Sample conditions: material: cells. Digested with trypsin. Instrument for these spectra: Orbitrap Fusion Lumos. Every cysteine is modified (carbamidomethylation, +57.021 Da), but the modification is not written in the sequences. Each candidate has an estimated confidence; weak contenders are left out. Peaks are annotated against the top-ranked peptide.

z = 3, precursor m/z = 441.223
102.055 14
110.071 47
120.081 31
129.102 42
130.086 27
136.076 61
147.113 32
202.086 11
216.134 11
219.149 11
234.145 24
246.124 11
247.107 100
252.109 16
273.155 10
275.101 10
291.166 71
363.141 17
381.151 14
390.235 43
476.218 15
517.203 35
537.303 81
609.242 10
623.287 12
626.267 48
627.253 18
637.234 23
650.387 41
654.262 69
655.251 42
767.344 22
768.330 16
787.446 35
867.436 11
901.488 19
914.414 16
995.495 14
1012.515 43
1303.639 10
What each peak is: y1+ 147.113; y2+ 234.145; y3+ 291.166; y4+ 390.235; y5+ 537.303; y6+ 650.387; y7+ 787.446; y8+ 901.488; y1-H2O+ 129.102; y1-NH3+ 130.086; y2-H2O+ 216.134; y3-H2O+ 273.155; y9-H2O+ 1012.515; b2-NH3+ 275.101; b4-H2O+ 517.203; b5-H2O+ 654.262; b5-NH3+ 655.251; b6-H2O+ 767.344; b6-NH3+ 768.330; b7-H2O+ 914.414; internal NH 252.109; internal ENH-H2O 363.141; internal ENH 381.151; Imm-E 102.055; Imm-H 110.071; Imm-F 120.081; Imm-Y 136.076
Candidate sequences:
- QYENHIFVGSK - almost certain
Mods: none
Chemical formula: C60H88N16O18
Calculated monoisotopic mass: 1320.6463 Da
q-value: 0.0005
Measured neutral mass: 1320.647 Da